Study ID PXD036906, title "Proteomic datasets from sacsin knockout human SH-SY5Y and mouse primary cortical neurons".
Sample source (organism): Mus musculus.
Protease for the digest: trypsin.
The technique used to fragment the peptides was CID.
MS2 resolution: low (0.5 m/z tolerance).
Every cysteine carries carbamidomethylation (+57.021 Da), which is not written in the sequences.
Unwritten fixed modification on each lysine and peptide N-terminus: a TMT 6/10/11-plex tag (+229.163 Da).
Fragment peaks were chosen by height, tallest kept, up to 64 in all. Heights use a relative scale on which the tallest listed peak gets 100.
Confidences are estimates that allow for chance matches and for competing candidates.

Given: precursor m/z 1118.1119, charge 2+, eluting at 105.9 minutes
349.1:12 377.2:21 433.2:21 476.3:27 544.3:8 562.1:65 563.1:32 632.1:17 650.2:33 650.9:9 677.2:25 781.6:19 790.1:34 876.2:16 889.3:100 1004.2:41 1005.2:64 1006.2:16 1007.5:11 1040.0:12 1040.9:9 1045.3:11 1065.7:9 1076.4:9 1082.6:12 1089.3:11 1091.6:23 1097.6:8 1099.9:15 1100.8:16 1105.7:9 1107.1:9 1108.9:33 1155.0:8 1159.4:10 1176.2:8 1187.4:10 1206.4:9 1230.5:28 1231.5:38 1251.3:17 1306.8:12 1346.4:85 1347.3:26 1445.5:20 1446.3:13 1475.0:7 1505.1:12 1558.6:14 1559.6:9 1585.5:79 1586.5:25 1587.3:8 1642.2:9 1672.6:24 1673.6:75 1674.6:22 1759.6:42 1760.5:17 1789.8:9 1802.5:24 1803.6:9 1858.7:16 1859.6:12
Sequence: FVSSPEEILDVIDEGK
Conf.: very strong
Other possibilities: -
Modified residues: only the fixed ones
Formula: C95[13C]8H165N19[15N]2O33
Monoisotopic mass: 2234.2088 Da
Matched intensity: 75%
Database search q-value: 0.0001
Neutral mass: 2234.209 Da
Order not shown by the fragments: P5-E6, G15-K16
Matched peaks: 889.3 is y6 | 1346.4 is b10 | 1585.5 is y12 | 1673.6 is b13 | 562.1 is y3 | 1005.2 is b7 | 1759.6 is y14 | 1004.2 is y7 | 1231.5 is b9 | 790.1 is y5 | 650.2 is b4 | 1108.9 is precursor-H2O^2+ | 1230.5 is y9 | 476.3 is b2 | 1347.3 is b10 iso1 | 1586.5 is y12 iso1 | 677.2 is y4 | 1672.6 is y13 | 1802.5 is b14 | 1674.6 is b13 iso1 | 377.2 is b1 | 433.2 is y2 | 1445.5 is b11 | 1760.5 is y14 iso1 | 632.1 is b4-H2O | 1006.2 is b7 iso1 | 1858.7 is y15 | 876.2 is b6 | 1558.6 is b12 | 1446.3 is b11 iso1 | 349.1 is a1 | 1803.6 is b14 iso1 | 1559.6 is b12 iso1